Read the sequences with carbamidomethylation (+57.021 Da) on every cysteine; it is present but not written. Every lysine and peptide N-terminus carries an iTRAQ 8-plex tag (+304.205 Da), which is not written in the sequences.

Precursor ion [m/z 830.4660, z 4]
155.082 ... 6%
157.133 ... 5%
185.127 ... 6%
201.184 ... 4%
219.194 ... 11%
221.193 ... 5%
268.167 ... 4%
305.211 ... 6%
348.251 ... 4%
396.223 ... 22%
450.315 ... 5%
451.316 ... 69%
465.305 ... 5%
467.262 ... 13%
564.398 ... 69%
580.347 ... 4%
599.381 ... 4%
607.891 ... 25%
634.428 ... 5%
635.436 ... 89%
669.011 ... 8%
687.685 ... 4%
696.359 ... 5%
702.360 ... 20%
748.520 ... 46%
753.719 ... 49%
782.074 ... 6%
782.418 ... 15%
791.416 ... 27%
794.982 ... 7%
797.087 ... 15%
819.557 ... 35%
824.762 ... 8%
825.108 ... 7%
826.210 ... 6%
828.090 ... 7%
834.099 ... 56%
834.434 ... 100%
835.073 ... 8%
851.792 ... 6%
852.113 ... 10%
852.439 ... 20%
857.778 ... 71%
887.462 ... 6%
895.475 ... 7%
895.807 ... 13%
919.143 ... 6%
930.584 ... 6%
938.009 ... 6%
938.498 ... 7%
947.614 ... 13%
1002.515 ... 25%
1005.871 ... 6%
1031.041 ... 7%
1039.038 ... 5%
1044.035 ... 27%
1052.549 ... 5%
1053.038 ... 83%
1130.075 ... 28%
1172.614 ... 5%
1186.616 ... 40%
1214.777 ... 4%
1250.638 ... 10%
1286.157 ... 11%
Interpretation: AWIAQGHYDRVTATETPGLQALALK - good
Elemental formula: C136[13C]14H240N40[15N]2O42 | Calculated mass: 3317.8346 Da | Explained intensity: 83% | Backbone bonds with an ion: 10 of 24 | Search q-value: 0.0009 | Protein: Coatomer subunit epsilon (COPIepsilon, B7FUJ7) | Position in protein: 49-73 | Precursor neutral mass: 3317.835 Da
Annotated peaks: 155.082 internal PG, 157.133 internal IA-CO, 185.127 internal IA, 268.167 internal PGL, 305.211 intact tag, 348.251 a1, 396.223 internal PGLQ, 451.316 y1, 467.262 internal PGLQA, 564.398 y2, 580.347 internal PGLQAL, 599.381 y9-NH3++, 607.891 y9++, 635.436 y3, 702.360 b16+++, 748.520 y4, 753.719 b18+++, 791.416 b19+++, 819.557 y5, 826.210 p-NH3++++, 834.099 b20+++, 834.434 b20+++ isotope, 857.778 b21+++, 887.462 b13++, 895.475 b22+++, 895.807 b22+++ isotope, 919.143 b23+++, 930.584 y6-NH3, 947.614 y6, 1002.515 b15++, 1044.035 b16-H2O++, 1053.038 b16++, 1130.075 b18++, 1186.616 b19++, 1214.777 y9, 1250.638 b20++, 1286.157 b21++

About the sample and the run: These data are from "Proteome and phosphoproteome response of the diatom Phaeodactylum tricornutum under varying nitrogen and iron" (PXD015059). The material is from Phaeodactylum tricornutum. The sample: material: cells. The proteins had been digested by trypsin. Instrument = LTQ Orbitrap Velos.